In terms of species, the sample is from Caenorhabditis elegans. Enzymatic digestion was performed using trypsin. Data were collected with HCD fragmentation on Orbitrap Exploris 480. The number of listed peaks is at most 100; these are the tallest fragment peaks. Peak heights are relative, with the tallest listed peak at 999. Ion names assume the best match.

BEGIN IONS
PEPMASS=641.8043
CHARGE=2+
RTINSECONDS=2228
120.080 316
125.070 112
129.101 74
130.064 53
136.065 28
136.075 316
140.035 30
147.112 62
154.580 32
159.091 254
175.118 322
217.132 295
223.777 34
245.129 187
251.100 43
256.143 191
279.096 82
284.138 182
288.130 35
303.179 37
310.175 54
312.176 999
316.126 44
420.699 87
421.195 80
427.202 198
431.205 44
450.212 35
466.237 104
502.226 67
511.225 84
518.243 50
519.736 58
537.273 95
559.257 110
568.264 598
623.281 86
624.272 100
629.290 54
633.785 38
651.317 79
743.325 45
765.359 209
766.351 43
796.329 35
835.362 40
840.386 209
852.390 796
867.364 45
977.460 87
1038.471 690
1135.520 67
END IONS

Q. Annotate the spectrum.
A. F immonium = 120.080, Y immonium = 136.075, W immonium = 159.091, y1 = 175.118, a2 = 217.132, b2 = 245.129, int. PW-CO = 256.143, int. PW = 284.138, y2 = 303.179, b3 = 431.205, y3 = 466.237, y8-NH3++ = 511.225, b4 = 518.243, y8++ = 519.736, y4 = 537.273, y9-H2O++ = 559.257, y9++ = 568.264, y5 = 651.317, y6 = 765.359, y7-NH3 = 835.362, y7 = 852.390, y8 = 1038.471, y9 = 1135.520

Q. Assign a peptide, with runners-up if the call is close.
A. FPWSNNAYQR, 99%

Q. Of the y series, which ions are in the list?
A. y1, y2, y3, y4, y5, y6, y7, y8 and y9.